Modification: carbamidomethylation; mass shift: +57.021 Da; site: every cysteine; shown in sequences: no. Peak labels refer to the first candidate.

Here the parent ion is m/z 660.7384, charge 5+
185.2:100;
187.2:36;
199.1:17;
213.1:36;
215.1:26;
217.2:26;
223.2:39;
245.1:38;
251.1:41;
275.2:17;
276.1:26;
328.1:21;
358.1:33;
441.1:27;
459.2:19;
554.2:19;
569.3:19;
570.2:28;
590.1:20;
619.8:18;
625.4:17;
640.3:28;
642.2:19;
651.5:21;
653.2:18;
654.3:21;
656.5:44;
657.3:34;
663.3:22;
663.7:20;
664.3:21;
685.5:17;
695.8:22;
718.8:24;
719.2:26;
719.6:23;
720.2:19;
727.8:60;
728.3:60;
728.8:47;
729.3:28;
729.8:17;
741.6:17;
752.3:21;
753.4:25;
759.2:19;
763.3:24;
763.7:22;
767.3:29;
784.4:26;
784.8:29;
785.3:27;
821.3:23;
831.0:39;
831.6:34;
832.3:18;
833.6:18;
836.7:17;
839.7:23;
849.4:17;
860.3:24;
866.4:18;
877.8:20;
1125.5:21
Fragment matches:
- y(2), 275.2
- y(4), 569.3
- y(5), 640.3
- y(6), 753.4
- y(9), 1125.5
- y(10)++, 619.8
- y(11)++, 663.3
- y(12)++, 727.8
- b(2), 213.1
- b(3), 328.1
- b(5), 570.2
- b(7), 784.4
- a(2), 185.2
Rank 1: VLDELTLSKTDLEM[+15.9949]QIESLNEELAYMKK
Conf.: 99%
Chemical formula: C143H239N33O51S2; Monoisotopic mass: 3298.6564 Da; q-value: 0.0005; Species: Homo sapiens; Residues the ladder does not order: V1-L2, E4-L5, T6-L7, S8-I16, N20-E22, Y25-M26

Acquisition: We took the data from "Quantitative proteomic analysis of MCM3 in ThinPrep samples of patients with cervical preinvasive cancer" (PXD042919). The sample originates from Homo sapiens. Conditions of this sample: material: cervical cytology cells (ThinPrep liquid-based sample); method: Orbitrap Fusion Lumos, DDA. The digestion used trypsin. Fragment masses are of low resolution, good to about 0.5 m/z.